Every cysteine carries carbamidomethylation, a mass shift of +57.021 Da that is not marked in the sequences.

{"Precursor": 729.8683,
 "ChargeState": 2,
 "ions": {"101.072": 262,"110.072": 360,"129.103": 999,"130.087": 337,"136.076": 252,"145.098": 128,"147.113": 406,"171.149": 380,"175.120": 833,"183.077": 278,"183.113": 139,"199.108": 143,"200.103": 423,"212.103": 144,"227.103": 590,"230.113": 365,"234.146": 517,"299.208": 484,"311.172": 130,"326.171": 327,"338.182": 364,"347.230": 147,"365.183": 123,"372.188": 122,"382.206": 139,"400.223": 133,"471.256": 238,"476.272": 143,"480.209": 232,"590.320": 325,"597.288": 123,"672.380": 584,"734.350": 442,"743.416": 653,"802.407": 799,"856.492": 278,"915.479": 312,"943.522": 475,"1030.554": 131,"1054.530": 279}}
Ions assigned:
175.120: y1+
672.380: y6+
743.416: y7+
856.492: y8+
943.522: y9+
1030.554: y10+
200.103: b2+
183.077: b2-NH3+
101.072: imm. Q
Putative peptide: AQNDSSLAGLQAQR
Assignment confidence: very strong, 99%
Other contenders: -
Modifications: none; Calculated mass: 1457.7223 Da; Intensity explained: 29%; Cleavages seen: 7 of 13; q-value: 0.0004; Protein's organism: Neurospora crassa; Observed mass: 1457.722 Da

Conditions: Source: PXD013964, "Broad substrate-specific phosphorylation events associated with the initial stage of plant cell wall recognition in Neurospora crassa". The analysed material came from Neurospora crassa. Sample conditions: strain: FGSC 2489; genotype: wild type; medium: Vogel's salts, pre-grown on 2% sucrose; treatment: cellobiose; dose: 0.5%; time: 2 minute. The protein sample was treated with trypsin for digestion. Acquisition instrument: Q Exactive.